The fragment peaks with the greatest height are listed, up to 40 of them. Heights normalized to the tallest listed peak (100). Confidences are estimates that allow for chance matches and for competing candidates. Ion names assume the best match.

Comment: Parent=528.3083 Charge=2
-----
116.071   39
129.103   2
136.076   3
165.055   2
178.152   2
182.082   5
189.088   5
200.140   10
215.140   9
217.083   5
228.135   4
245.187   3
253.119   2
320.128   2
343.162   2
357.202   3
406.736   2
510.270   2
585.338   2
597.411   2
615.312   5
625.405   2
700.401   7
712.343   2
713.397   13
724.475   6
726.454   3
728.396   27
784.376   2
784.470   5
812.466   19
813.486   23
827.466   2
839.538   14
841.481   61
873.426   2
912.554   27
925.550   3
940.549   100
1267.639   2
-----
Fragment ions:
y1 +P: 116.071
y2 +V: 215.140
y5 +RLI: 597.411
y6 +E: 726.454
y7 +L: 839.538
b2 +SE: 217.083
b5 +LER: 615.312
b6 +L: 728.396
b7 +I: 841.481
b8 +V: 940.549
a2: 189.088
a6: 700.401
a7: 813.486
a8: 912.554
Peptide matches:
1) SELERLIVP - 99%
Molecular formula: C47H82N12O15 | Monoisotopic mass: 1054.6023 Da | Explained intensity: 76% | Backbone bonds with an ion: 7 of 8 | Protein: Transcription factor JunB (JUNB, P17275) | Species: Homo sapiens | Observed mass: 1054.602 Da | Residues whose order the peaks leave open: S1-E2

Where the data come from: The biological source of the sample is Homo sapiens. Conditions of this sample: strain: HCT116; material: colon cancer cells. The spectra come from peptides that were not subjected to protease digestion. Measurements were performed with Orbitrap Fusion Lumos as the instrument.